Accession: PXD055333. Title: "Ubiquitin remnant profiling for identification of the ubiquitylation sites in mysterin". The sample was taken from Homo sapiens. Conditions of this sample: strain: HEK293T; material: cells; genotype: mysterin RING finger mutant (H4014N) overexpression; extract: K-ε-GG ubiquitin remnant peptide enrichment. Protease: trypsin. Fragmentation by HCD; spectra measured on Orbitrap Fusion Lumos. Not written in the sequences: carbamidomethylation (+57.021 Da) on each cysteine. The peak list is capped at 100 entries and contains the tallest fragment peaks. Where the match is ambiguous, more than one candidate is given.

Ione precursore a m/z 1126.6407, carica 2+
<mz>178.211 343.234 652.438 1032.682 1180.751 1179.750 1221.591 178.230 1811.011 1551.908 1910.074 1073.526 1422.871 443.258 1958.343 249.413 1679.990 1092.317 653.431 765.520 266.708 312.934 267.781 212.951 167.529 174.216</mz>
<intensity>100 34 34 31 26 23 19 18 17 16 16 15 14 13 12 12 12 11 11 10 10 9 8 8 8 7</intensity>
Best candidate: TK[+114.0429]VMQEEIFGPILPIVPVK
ID confidence: 90%
Molecular formula: C105H174N24O28S | Monoisotopic mass: 2251.2650 Da | Error: +0.8 ppm | Cleavages seen: 6 of 18 | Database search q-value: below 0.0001 | Protein: Aldehyde dehydrogenase family 3 member A2 (ALDH3A2, P51648) | Taxon: Homo sapiens | Precursor neutral mass: 2251.267 Da | Stretches of unproven order: T1-V3, M4-I8, G10-I12, P14-V16, P17-K19
Peak labels:
343.234,y3
652.438,y6
1032.682,y10
1180.751,y11 13C
1179.750,y11
1910.074,b16
1073.526,b8
443.258,b3
765.520,y7